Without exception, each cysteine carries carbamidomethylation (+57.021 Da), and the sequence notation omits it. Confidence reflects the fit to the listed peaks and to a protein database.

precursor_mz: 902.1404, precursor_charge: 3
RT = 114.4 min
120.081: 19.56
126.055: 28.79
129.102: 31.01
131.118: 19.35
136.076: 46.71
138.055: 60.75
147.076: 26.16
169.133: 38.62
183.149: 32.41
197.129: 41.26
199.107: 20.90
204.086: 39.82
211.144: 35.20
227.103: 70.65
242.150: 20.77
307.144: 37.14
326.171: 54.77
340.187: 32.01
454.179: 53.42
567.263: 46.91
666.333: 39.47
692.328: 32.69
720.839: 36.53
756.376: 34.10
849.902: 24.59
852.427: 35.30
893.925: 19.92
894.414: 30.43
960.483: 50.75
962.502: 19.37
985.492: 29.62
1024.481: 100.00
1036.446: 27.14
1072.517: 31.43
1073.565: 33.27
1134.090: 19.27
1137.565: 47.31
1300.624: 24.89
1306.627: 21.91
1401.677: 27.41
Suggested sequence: VPEINGQNKPLITYLGDSVVLM(ox)CK [strong, 90%]
Modifications: oxidation on M22
Molecular formula: C119H198N30O37S2
Mass error: +0.7 ppm
Matched intensity: 64%
Cleavages seen: 11 of 23
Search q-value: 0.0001
Source protein: Embigin (EMB, A0AAA9SGX1)
Species: Bos taurus
Measured neutral mass: 2703.399 Da
Residues whose order the peaks leave open: V1-P2, I4-N8, K9-I12, G16-V19, C23-K24
What each peak is: 129.102 y1-H2O, 136.076 imm Y, 169.133 a2, 183.149 int. PL-CO, 197.129 b2, 199.107 int. PE-CO, 211.144 int. PL, 227.103 int. PE, 307.144 y2, 326.171 b3, 340.187 int. PEI, 454.179 y3, 567.263 y4, 666.333 y5, 852.427 b8, 960.483 y9-CH4SO, 962.502 b9-H2O, 1024.481 y9, 1073.565 y10-CH4SO, 1137.565 y10, 1300.624 y11, 1401.677 y12

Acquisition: Organism(s): Bos taurus. enzyme=trypsin. Acquisition: HCD on Orbitrap Exploris 480.